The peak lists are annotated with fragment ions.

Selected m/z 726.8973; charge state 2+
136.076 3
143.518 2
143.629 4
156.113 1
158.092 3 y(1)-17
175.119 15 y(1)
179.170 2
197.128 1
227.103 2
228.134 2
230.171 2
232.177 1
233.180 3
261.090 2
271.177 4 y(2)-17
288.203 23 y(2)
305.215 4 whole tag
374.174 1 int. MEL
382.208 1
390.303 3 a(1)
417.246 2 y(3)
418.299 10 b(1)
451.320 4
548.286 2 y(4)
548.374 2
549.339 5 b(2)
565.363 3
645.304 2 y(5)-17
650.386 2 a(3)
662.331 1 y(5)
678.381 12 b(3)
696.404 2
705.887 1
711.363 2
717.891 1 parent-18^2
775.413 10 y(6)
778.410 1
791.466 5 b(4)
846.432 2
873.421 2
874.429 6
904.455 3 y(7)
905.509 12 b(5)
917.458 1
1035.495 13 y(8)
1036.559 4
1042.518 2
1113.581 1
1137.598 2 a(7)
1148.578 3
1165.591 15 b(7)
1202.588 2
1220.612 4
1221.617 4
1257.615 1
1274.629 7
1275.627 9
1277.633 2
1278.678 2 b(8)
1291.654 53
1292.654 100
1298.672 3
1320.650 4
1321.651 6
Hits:
* [+304.2071]-LMELNMEIR (prob. 0.99)
Elemental formula: C56[13C]7H110N14[15N]2O18S2
Monoisotopic mass: 1451.7801 Da
Precursor mass error: -0.0 ppm
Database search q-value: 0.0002
Taxon: Mus musculus
Measured neutral mass: 1451.780 Da
Residues whose order the peaks leave open: none
Another precursor seems to contribute: [+304.2071]-YEGGYPALTEVMNK[+304.2071] [z=3] - 451.320 y(1); 565.363 y(2); 696.404 y(3); 711.363 b(4); 874.429 b(5); 1042.518 b(7)

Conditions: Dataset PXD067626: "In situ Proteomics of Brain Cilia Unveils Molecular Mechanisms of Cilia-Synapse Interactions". Derived from Mus musculus. Sample conditions: extract: streptavidin-enriched biotinylated proteins; fraction: fraction 6. The proteins underwent trypsin digestion. The method of fragmentation was HCD.